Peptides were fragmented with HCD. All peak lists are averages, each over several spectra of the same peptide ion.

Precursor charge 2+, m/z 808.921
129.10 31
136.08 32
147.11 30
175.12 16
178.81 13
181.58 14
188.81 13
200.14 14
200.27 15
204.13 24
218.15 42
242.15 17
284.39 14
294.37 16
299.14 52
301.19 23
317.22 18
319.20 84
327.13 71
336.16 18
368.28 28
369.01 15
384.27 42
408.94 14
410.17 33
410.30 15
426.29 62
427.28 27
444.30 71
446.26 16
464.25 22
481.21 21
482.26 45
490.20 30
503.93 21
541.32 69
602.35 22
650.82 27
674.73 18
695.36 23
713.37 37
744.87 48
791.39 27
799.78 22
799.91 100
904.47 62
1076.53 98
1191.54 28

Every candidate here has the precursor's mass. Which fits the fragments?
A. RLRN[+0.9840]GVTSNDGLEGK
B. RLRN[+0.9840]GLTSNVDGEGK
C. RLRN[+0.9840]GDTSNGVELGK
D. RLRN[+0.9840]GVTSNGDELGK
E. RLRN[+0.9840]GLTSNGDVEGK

C: RLRN[+0.9840]GDTSNGVELGK.

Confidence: 99%
Fragment matches: 147.11 y1, 204.13 y2, 317.22 y3, 446.26 y4, 602.35 y6, 904.47 y9, 1076.53 y11, 1191.54 y12, 426.29 b3, 541.32 b4, 713.37 b6, 650.82 b12²⁺, 129.10 y1-H2O, 695.36 b6-H2O, 799.91 prec-H2O²⁺